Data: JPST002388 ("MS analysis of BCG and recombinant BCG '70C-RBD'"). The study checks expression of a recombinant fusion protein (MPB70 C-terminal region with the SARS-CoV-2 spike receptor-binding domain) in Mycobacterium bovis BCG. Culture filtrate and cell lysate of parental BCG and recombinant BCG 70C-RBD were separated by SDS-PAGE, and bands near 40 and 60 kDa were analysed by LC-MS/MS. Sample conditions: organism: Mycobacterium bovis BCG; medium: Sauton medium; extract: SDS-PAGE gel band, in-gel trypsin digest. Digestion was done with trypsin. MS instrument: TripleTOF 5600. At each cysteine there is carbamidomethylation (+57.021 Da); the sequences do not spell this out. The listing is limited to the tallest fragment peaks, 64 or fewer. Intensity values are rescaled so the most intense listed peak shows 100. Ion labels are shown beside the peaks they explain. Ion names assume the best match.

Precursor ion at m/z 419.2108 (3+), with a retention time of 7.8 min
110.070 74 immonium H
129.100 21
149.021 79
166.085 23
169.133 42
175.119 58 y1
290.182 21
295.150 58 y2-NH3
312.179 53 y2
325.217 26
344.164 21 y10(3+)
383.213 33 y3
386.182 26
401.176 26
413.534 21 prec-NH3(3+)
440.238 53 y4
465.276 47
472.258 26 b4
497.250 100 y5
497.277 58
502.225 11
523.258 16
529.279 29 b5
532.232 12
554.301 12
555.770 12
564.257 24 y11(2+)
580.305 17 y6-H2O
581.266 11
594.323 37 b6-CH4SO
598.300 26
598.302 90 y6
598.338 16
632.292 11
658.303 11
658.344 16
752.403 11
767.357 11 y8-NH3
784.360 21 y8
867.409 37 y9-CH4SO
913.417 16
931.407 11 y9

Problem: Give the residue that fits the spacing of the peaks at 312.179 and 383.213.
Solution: Here the gap is 71.034, a match for alanine (A) with its residue mass of 71.037.

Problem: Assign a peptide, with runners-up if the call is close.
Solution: KPVM[+15.9949]GETGGAHR
Confidence in the match: 99%
Could also be: n/a